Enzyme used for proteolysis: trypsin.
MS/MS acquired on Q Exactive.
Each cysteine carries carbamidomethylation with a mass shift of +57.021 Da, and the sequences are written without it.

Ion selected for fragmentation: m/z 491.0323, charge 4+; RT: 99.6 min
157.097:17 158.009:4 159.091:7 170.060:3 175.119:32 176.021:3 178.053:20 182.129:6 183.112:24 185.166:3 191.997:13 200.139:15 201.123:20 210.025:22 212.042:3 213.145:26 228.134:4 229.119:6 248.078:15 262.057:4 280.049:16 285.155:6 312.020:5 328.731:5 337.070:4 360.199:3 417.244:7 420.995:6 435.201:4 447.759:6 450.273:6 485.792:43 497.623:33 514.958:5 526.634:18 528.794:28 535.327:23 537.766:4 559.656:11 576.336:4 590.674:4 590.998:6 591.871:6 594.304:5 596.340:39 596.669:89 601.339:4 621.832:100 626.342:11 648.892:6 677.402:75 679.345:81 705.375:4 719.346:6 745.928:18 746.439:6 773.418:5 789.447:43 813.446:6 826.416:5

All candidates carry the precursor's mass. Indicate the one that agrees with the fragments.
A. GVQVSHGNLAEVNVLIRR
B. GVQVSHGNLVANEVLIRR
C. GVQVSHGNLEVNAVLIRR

Choice B, GVQVSHGNLVANEVLIRR. Ion types: b and y; matched: 14 for A, 16 for B and 14 for C.

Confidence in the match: near certain, 99%
Assignments: y12^2 at 677.40; y14^2 at 789.45; y8^2 at 485.79; b17^3 at 596.34; y13^3 at 497.62; y1 at 175.12; y9^2 at 535.33; y13^2 at 745.93; y14^3 at 526.63; b2 at 157.10; y15^3 at 559.66; y10^2 at 591.87; b3 at 285.16; y7^2 at 450.27; y11^2 at 648.89; y5^2 at 328.73